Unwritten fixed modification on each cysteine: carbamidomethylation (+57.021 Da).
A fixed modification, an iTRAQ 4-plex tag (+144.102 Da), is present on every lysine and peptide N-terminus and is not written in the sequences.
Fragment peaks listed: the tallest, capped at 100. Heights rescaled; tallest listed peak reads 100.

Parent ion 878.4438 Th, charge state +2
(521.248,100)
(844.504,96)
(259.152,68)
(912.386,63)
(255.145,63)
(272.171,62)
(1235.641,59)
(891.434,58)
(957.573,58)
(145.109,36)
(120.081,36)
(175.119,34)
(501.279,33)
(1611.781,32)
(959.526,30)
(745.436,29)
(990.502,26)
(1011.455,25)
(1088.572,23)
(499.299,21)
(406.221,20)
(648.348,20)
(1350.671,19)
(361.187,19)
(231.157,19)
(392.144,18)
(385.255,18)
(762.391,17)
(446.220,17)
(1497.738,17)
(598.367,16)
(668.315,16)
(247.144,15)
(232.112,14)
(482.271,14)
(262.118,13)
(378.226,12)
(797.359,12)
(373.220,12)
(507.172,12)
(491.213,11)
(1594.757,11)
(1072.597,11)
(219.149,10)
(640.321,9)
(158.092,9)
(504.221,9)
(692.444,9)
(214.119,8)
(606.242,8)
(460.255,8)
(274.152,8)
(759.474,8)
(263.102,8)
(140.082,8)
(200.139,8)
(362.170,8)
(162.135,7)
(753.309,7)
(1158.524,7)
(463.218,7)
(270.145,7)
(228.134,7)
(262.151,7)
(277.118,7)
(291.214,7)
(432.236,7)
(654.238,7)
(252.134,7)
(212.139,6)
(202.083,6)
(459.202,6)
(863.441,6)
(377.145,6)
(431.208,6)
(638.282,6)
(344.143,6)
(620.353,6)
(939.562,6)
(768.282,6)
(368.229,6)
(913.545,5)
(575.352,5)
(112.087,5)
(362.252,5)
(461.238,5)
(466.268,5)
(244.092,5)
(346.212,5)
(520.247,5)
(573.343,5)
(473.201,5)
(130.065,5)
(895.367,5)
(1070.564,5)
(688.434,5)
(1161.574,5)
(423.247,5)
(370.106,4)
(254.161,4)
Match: NFDFEDVFVNIPR - 0.99
Modifications: only the fixed ones; Molecular formula: C79[13C]3H118N19[15N]O23; Calculated monoisotopic mass: 1754.8750 Da; Precursor mass error: -1.1 ppm; Share of listed intensity explained: 68%; Backbone bonds with an ion: 12 of 12; Source protein: NADH dehydrogenase [ubiquinone] 1 alpha subcomplex subunit 9, mitochondrial (Ndufa9, Q9DC69); Position in protein: 138-150
Fragment ions: 175.12 y1, 272.17 y2, 385.26 y3, 499.30 y4, 598.37 y5, 745.44 y6, 373.22 y6++, 844.50 y7, 959.53 y8, 1088.57 y9, 1235.64 y10, 1350.67 y11, 1497.74 y12, 259.15 b1, 406.22 b2, 521.25 b3, 668.32 b4, 797.36 b5, 912.39 b6, 1011.46 b7, 1158.52 b8, 158.09 y1-NH3, 254.16 y2-H2O, 255.15 y2-NH3, 368.23 y3-NH3, 482.27 y4-NH3, 1070.56 y9-H2O, 504.22 b3-NH3, 895.37 b6-NH3, 231.16 a1, 378.23 a2, 640.32 a4, 200.14 NI-CO internal, 214.12 VN internal, 219.15 VF-CO internal, 228.13 NI internal, 247.14 VF internal, 263.10 FD internal, 277.12 FE internal, 344.14 EDV internal, 346.21 VFV internal, 361.19 FVN internal, 362.17 DVF internal, 392.14 DFE internal, 460.26 VFVN internal, 461.24 DVFV internal, 491.21 FEDV internal, 507.17 DFED internal, 112.09 immonium R-NH3, 120.08 immonium F, 145.11 tag ion

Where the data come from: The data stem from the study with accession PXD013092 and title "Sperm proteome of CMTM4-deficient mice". Sample from Mus musculus. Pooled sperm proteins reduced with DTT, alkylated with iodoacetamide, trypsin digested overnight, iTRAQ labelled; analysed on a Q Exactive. The sample: material: sperm; itraq mix: Cmtm4 knockout and wild type. Proteins were subjected to digestion with trypsin. Acquisition was done on Q Exactive.